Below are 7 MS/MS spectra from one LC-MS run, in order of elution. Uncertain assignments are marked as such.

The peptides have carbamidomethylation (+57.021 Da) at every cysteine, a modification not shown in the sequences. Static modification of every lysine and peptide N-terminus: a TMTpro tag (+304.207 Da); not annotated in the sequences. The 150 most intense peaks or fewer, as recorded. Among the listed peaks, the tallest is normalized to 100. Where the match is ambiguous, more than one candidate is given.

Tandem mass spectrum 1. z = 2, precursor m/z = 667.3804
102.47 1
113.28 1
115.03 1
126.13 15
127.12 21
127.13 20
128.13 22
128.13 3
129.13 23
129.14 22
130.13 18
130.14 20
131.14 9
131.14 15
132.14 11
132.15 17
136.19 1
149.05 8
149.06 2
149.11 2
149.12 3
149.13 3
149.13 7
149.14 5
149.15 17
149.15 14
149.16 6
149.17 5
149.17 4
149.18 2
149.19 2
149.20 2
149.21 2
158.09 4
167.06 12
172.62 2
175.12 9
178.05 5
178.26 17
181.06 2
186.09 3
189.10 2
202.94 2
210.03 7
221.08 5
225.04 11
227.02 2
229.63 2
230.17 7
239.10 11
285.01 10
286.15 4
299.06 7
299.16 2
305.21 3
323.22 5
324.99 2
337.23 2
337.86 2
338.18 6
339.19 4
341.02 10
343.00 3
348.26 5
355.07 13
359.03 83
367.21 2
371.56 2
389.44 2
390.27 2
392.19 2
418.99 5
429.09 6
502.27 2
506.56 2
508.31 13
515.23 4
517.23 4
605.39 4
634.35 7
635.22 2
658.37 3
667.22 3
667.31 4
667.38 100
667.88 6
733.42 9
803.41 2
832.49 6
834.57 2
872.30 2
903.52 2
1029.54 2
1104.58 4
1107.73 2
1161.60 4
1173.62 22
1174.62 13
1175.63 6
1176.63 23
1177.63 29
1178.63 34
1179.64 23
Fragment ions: 126.13 -> tag reporter | 127.12 -> tag reporter | 127.13 -> tag reporter | 128.13 -> tag reporter | 128.13 -> tag reporter | 129.13 -> tag reporter | 129.14 -> tag reporter | 130.13 -> tag reporter | 130.14 -> tag reporter | 131.14 -> tag reporter | 131.14 -> tag reporter | 132.14 -> tag reporter | 132.15 -> tag reporter | 158.09 -> y1-NH3 | 175.12 -> y1 | 286.15 -> y2-NH3 | 305.21 -> whole tag | 502.27 -> y4 | 634.35 -> b4 | 658.37 -> prec-H2O++ | 667.38 -> prec++ | 667.88 -> prec++ isotope | 733.42 -> b5 | 832.49 -> b6 | 903.52 -> b7
Candidate peptides:
- GSGQVVAQQR (likely)

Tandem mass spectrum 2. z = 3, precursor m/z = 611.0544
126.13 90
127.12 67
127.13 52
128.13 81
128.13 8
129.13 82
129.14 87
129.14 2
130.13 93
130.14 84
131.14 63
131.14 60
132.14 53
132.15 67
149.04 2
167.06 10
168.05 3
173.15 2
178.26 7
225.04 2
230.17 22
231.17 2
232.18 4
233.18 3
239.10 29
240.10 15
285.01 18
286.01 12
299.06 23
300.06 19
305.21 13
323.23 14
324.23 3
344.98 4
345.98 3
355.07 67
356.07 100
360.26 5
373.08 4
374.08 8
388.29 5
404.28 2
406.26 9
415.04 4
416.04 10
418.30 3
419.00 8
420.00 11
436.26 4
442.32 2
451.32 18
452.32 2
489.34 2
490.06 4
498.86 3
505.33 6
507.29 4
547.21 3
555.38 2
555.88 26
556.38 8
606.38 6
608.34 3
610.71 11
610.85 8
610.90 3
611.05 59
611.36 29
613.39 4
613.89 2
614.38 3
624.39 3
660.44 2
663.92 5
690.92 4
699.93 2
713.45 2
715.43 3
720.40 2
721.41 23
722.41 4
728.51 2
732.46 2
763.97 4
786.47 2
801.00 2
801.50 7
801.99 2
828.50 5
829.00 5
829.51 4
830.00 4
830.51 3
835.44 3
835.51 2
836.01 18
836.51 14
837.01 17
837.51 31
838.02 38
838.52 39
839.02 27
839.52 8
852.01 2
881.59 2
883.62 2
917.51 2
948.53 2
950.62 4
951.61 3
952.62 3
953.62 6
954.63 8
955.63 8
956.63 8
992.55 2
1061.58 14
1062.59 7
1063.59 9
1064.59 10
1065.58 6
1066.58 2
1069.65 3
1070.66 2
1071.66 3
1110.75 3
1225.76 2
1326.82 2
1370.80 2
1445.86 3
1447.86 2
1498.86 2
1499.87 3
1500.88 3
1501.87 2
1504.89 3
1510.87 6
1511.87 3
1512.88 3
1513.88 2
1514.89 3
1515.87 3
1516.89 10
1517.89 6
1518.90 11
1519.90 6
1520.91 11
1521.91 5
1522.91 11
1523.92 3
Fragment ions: nothing assigned
Candidate peptides: unknown

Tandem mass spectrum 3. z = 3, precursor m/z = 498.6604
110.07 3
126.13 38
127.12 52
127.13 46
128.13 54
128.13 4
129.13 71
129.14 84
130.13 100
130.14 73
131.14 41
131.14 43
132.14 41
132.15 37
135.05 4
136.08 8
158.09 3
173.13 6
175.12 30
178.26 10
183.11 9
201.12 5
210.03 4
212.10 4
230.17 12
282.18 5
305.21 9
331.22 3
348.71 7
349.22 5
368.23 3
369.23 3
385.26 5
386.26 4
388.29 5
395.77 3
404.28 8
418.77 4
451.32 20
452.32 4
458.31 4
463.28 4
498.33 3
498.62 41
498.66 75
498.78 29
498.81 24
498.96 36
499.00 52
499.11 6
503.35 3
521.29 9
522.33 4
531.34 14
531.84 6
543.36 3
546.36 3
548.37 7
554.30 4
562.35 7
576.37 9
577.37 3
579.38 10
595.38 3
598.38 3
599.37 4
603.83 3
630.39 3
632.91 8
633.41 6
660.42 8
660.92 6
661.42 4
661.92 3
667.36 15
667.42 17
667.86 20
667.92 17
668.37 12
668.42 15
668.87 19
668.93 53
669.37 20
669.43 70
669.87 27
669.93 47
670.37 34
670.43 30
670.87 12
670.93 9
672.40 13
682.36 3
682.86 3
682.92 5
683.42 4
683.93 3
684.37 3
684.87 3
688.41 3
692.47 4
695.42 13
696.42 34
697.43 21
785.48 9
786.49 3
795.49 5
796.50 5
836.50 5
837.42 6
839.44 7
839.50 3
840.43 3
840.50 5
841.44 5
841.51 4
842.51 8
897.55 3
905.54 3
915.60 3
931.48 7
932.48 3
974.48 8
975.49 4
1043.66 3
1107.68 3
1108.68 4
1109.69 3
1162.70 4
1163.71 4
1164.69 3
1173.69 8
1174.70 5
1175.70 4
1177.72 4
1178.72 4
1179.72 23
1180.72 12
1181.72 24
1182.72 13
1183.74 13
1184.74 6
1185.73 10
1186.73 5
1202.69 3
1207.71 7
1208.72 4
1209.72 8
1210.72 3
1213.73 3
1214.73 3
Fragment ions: 126.13 -> tag reporter | 127.12 -> tag reporter | 127.13 -> tag reporter | 128.13 -> tag reporter | 128.13 -> tag reporter | 129.13 -> tag reporter | 129.14 -> tag reporter | 130.13 -> tag reporter | 130.14 -> tag reporter | 131.14 -> tag reporter | 131.14 -> tag reporter | 132.14 -> tag reporter | 132.15 -> tag reporter | 305.21 -> whole tag | 404.28 -> b1 | 451.32 -> y1 | 452.32 -> y1 isotope | 458.31 -> b5++ | 498.66 -> prec+++ | 522.33 -> b6++ | 543.36 -> b2-NH3 | 562.35 -> y2-NH3 | 579.38 -> y2 | 672.40 -> b3-NH3 | 692.47 -> y3 | 785.48 -> b4-NH3 | 786.49 -> b4-NH3 isotope | 915.60 -> b5 | 1043.66 -> b6
Candidate peptides:
- VREIIQK (possible)

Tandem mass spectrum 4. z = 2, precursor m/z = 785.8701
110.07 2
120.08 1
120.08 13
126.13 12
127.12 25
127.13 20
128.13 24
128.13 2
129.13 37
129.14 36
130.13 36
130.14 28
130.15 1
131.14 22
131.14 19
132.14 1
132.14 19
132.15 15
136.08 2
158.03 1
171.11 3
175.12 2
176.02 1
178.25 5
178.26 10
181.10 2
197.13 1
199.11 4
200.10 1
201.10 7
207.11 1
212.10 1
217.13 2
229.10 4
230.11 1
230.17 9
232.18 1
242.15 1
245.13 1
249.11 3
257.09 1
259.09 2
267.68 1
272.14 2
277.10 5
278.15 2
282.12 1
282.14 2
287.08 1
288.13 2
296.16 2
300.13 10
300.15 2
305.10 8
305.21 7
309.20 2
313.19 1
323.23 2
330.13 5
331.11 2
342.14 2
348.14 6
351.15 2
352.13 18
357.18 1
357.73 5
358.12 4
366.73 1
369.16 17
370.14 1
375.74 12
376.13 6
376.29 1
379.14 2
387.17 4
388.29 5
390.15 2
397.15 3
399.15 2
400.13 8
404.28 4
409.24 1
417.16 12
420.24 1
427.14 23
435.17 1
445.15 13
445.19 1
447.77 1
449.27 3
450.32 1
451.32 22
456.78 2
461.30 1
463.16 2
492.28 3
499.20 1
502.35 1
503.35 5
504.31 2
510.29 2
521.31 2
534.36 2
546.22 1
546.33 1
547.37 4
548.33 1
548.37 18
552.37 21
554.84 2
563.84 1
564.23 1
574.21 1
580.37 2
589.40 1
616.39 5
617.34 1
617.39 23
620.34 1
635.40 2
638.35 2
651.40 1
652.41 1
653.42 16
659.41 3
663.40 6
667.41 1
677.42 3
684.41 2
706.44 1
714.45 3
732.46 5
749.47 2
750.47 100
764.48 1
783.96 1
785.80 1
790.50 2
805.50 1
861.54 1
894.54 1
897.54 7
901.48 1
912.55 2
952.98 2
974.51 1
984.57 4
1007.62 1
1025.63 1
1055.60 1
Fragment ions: nothing assigned
Candidate peptides: no reliable match
Part of the spectrum fits: VVNPPTLTQLQALEPK (3+, m/z 786.14): 451.32 -> y1 | 503.35 -> b2 | 548.37 -> y2 | 617.39 -> b3 | 677.42 -> y3 | 714.45 -> b4 | 790.50 -> y4 | 861.54 -> y5 | 912.55 -> b6 | 1025.63 -> b7

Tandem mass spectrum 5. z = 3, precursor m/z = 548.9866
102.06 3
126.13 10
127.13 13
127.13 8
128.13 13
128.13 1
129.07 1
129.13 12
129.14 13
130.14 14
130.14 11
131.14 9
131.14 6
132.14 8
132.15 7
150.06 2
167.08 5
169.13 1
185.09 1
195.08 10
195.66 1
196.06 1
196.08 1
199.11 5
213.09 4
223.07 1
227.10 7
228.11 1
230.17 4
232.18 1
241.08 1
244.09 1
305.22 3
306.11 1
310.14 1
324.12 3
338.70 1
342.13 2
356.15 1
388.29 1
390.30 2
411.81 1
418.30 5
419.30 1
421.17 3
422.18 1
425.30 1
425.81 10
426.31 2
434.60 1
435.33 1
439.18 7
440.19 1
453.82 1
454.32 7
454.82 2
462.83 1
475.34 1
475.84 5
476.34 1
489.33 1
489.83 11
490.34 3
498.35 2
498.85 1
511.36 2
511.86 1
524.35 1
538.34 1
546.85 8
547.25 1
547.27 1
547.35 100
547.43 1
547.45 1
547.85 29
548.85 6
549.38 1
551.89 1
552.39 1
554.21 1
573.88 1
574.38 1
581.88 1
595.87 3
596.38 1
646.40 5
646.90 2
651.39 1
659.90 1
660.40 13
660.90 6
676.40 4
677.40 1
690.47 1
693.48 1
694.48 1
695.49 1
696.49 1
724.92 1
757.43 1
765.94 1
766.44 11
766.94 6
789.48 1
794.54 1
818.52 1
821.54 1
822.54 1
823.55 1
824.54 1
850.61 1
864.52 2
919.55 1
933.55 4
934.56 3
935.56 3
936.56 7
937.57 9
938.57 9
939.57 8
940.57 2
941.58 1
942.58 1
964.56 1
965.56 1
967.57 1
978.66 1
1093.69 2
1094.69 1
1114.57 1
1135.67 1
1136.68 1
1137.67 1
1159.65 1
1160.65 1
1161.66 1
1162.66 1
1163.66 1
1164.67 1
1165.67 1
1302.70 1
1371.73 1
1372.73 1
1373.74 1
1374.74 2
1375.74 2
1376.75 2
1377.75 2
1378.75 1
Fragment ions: nothing assigned
Candidate peptides: no peptide assigned

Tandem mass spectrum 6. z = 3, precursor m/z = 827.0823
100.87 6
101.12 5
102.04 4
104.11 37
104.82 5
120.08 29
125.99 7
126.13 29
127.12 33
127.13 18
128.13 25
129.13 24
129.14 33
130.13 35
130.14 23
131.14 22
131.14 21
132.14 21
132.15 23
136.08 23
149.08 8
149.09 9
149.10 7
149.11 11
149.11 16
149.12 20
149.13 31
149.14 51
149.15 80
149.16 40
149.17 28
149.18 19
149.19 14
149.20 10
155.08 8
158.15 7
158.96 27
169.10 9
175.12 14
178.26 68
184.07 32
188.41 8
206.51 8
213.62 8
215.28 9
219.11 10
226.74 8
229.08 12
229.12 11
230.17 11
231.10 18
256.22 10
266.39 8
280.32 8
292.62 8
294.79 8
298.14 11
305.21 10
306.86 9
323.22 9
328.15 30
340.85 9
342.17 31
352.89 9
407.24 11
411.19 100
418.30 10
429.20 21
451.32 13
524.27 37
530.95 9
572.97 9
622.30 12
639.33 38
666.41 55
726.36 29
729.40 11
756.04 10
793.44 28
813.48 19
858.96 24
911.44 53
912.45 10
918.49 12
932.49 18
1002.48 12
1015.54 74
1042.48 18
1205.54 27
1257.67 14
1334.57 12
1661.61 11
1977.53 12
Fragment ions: nothing assigned
Candidate peptides: unidentified

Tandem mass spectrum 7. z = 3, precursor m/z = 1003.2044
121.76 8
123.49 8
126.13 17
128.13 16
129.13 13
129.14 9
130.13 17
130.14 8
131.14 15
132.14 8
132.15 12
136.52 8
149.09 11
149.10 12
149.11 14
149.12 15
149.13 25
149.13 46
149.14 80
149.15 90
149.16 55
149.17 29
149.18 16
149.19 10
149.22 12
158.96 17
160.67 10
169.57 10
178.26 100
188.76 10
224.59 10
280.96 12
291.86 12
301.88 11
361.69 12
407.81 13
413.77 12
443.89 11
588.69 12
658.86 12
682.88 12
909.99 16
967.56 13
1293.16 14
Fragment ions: nothing assigned
Candidate peptides: no confident match

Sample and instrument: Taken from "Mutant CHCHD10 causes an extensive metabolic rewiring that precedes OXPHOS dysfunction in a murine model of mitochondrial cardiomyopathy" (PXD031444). Sample species: Mus musculus. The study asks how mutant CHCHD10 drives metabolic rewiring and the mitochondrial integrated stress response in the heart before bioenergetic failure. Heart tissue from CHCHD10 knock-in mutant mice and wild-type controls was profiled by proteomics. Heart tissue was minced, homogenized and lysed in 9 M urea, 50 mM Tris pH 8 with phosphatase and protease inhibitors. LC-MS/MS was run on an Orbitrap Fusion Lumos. The sample: material: heart. Digest: trypsin. These are HCD spectra acquired on Orbitrap Fusion Lumos.